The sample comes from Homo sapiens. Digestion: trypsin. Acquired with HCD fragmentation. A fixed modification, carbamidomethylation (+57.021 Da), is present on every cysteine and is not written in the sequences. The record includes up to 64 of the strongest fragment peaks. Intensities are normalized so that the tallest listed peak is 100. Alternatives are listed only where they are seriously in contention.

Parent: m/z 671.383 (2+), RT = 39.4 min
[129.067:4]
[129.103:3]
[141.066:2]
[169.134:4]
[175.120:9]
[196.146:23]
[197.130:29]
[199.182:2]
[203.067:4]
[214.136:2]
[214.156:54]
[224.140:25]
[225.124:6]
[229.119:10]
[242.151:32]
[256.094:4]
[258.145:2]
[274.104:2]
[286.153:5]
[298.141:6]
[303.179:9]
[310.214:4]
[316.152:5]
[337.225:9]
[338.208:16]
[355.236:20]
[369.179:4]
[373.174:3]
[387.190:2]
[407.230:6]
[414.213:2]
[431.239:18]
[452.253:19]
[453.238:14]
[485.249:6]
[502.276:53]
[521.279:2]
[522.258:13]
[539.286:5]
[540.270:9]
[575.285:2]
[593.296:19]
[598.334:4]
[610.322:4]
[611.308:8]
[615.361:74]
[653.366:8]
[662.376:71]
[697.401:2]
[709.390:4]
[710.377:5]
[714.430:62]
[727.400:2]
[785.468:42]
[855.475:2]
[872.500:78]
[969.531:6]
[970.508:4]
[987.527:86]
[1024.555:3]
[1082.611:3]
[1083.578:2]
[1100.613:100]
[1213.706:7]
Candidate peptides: {"QLLN[Deamidated]SAVIAQQR": 0.99}
Formula: C57H100N18O19 | Bonds covered: 11 of 11 | Protein match: Rho GTPase-activating protein 7 (DLC1, Q96QB1) | Taxon: Homo sapiens
Ion assignments:
[129.067:4] none
[129.103:3] none
[141.066:2] none
[169.134:4] none
[175.120:9] y1
[196.146:23] none
[197.130:29] none
[199.182:2] none
[203.067:4] int N[Deamidated]S
[214.136:2] none
[214.156:54] a2
[224.140:25] b2-H2O
[225.124:6] b2-NH3
[229.119:10] int LN[Deamidated]
[242.151:32] b2
[256.094:4] int N[Deamidated]SA-H2O
[258.145:2] int SAV
[274.104:2] int N[Deamidated]SA
[286.153:5] y2-NH3
[298.141:6] int LN[Deamidated]S-H2O
[303.179:9] y2
[310.214:4] none
[316.152:5] int LN[Deamidated]S
[337.225:9] b3-H2O
[338.208:16] b3-NH3
[355.236:20] b3
[369.179:4] none
[373.174:3] int N[Deamidated]SAV
[387.190:2] int LN[Deamidated]SA
[407.230:6] none
[414.213:2] y3-NH3
[431.239:18] y3
[452.253:19] b4-H2O
[453.238:14] b4-NH3
[485.249:6] y4-NH3
[502.276:53] y4
[521.279:2] none
[522.258:13] none
[539.286:5] b5-H2O
[540.270:9] b5-NH3
[575.285:2] none
[593.296:19] none
[598.334:4] y5-NH3
[610.322:4] b6-H2O
[611.308:8] b6-NH3
[615.361:74] y5
[653.366:8] none
[662.376:71] precursor-H2O++
[697.401:2] y6-NH3
[709.390:4] b7-H2O
[710.377:5] b7-NH3
[714.430:62] y6
[727.400:2] b7
[785.468:42] y7
[855.475:2] y8-NH3
[872.500:78] y8
[969.531:6] none
[970.508:4] y9-NH3
[987.527:86] y9
[1024.555:3] none
[1082.611:3] y10-H2O
[1083.578:2] y10-NH3
[1100.613:100] y10
[1213.706:7] y11